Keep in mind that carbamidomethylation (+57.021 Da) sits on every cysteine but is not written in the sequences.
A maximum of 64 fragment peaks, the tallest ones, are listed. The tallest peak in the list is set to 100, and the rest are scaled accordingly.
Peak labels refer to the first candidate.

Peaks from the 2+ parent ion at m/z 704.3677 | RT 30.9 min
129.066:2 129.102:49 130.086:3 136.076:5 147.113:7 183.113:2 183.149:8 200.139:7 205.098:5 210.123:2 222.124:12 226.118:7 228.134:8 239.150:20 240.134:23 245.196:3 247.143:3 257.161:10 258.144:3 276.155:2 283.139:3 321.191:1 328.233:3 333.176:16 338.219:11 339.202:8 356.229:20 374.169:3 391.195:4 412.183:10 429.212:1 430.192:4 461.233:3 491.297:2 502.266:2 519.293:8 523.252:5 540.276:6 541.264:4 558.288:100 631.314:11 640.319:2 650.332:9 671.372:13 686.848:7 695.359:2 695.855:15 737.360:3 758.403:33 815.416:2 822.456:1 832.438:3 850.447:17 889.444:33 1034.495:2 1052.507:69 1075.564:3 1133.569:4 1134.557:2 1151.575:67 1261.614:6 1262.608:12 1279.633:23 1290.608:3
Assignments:
m/z 129.102: y1-H2O
m/z 130.086: y1-NH3
m/z 136.076: immonium Y
m/z 147.113: y1
m/z 200.139: internal QV-CO
m/z 226.118: internal PQ
m/z 228.134: internal QV
m/z 239.150: b2-H2O
m/z 240.134: b2-NH3
m/z 257.161: b2
m/z 258.144: y2-H2O
m/z 276.155: y2
m/z 283.139: internal PQG
m/z 328.233: a3
m/z 333.176: y3
m/z 338.219: b3-H2O
m/z 339.202: b3-NH3
m/z 356.229: b3
m/z 391.195: internal QVY
m/z 412.183: internal PQGE
m/z 461.233: y4
m/z 491.297: a4
m/z 502.266: b4-NH3
m/z 519.293: b4
m/z 540.276: y5-H2O
m/z 541.264: y5-NH3
m/z 558.288: y5
m/z 631.314: b11++
m/z 640.319: y11++
m/z 650.332: b5
m/z 671.372: y6
m/z 695.359: parent-H2O++
m/z 695.855: parent-NH3++
m/z 737.360: b6
m/z 758.403: y7
m/z 822.456: a7
m/z 832.438: b7-H2O
m/z 850.447: b7
m/z 889.444: y8
m/z 1034.495: y9-H2O
m/z 1052.507: y9
m/z 1075.564: b9
m/z 1133.569: y10-H2O
m/z 1134.557: y10-NH3
m/z 1151.575: y10
m/z 1261.614: b11
m/z 1262.608: y11-NH3
m/z 1279.633: y11
Best candidate: KQVYMSLPQGEK
How sure: 99%
Mods: none; Chemical formula: C62H102N16O19S; Calculated monoisotopic mass: 1406.7228 Da; Precursor mass error: -1.4 ppm; Intensity explained: 91%; Source protein: Glutamine synthetase (GLUL, P15104); Position in protein: 14-25; Species: Homo sapiens; Observed mass: 1406.721 Da

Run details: Origin (species): Homo sapiens. The method of fragmentation was HCD.